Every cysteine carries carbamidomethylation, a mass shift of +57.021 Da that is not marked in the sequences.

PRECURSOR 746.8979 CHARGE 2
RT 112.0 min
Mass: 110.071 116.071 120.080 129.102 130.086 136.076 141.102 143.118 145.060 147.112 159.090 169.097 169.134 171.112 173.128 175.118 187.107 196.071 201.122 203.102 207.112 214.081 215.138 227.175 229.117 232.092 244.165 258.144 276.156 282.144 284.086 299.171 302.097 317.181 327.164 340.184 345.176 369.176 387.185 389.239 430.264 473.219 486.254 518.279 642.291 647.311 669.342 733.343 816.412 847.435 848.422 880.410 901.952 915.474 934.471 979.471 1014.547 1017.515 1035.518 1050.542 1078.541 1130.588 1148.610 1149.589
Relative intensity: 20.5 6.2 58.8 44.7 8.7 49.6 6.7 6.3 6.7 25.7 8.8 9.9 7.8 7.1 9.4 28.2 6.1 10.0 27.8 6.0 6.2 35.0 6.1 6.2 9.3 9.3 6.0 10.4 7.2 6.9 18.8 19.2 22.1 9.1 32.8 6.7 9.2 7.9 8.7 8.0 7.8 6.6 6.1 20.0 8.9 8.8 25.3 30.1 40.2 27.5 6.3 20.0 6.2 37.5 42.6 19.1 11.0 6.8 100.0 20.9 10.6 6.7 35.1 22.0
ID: GSSLLTSVTEELEK
Match probability: 90%
Molecular formula: C63H109N15O26
Calculated monoisotopic mass: 1491.7668 Da
Share of listed intensity explained: 40%
Protein match: ARHGAP22_24_25 (MEDL_7274, A0A8S3QBJ0)
Position in protein: 322-335
Neutral mass: 1491.781 Da
Residues the ladder does not order: G1-S2, V8-E10
Fragment annotation:
1035.518,y9
129.102,y1-H2O
934.471,y8
1148.610,y10
214.081,b3-H2O
327.164,b4-H2O
847.435,y7
147.112,y1
518.279,y4
258.144,y2-H2O
232.092,b3
345.176,b4
317.181,a4
130.086,y1-NH3
389.239,y3
276.156,y2
1017.515,y9-H2O
1130.588,y10-H2O
145.060,b2
473.219,internal TEEL

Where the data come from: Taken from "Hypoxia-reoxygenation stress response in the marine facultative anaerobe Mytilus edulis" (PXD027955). Source species: Mytilus edulis. The sample: material: digestive gland mitochondria; extract: phosphoprotein enrichment; treatment: normoxic control. Digestion enzyme: trypsin. Mass spectrometer: Q Exactive.